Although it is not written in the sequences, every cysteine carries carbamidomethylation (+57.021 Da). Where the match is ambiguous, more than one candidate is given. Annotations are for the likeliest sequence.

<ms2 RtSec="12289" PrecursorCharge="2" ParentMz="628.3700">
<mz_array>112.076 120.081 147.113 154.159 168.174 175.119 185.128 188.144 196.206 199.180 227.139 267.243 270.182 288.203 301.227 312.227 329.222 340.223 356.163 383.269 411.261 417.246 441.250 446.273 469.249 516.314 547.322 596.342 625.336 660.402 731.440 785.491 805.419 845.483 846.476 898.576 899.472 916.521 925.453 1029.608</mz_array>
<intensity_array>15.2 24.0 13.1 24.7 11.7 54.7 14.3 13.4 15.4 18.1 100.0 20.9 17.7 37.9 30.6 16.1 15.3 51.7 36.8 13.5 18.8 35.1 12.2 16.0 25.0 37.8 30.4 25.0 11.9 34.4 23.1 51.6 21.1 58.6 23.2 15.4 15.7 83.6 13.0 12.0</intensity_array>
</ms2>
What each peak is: y1 +R at 175.119, y2 +L at 288.203, y4 +SA at 446.273, y5 +T at 547.322, y6 +L at 660.402, y7 +A at 731.440, y8 +N at 845.483, y9 +A at 916.521, y10 +L at 1029.608, b2 +(+42.01)-AL at 227.139, b3 +L at 340.223, b4 +A at 411.261, b6 +NA at 596.342, a3 at 312.227, int LA at 185.128
Candidates:
1) (+42.01)-ALLANALTSALR [firm]
Modifications: acetylation on the N-terminus
Molecular formula: C55H98N16O17
Matched intensity: 52%
Protein match: Transmembrane protein 33 (TMEM33, P57088)
Residues: 58-69
Precursor neutral mass: 1254.725 Da
Order not fixed by the main ion series: A1-L2, S9-A10

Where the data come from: Source species: Homo sapiens. The sample: material: prostate tissue, formalin-fixed paraffin-embedded; method: Super-SILAC spike-in standard, SAX fractionation, Q Exactive; extract: whole cell protein extract, FASP digest. The proteins underwent trypsin digestion. Which fragmentation method? HCD.